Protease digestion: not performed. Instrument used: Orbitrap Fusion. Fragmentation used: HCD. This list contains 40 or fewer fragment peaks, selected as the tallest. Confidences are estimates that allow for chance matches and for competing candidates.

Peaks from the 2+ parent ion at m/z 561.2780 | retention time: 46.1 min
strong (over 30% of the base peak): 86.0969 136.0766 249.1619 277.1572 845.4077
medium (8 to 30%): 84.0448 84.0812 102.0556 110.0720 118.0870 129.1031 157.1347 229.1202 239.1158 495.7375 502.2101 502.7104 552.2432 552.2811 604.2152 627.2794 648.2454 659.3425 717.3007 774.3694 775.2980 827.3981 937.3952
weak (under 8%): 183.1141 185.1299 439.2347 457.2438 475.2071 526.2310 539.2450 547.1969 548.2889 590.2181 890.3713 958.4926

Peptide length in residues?
It contains 10 residues.

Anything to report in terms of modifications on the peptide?
No, there is none to report.

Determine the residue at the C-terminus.
Residue: leucine or isoleucine (L/I).

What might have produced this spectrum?
YLADTTHTSL [confident]

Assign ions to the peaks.
y4 457.24; y6 +TT 659.34; y7 +D 774.37; y8 +A 845.41; y9 +L 958.49; b2 +YL 277.16; b9(2+) 495.74; y4-18 439.23; y8-18 827.40; a2 249.16; p-18(2+) 552.28; internal-LA-28 157.13; internal-LA 185.13; internal-TH 239.12; L/I immonium 86.10; H immonium 110.07; Y immonium 136.08

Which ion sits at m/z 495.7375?
The peak at m/z 495.7375 is the ion b9(2+), which here means the first 9 residues (YLADTTHTS), charge 2+.

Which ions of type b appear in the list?
b2 and b9.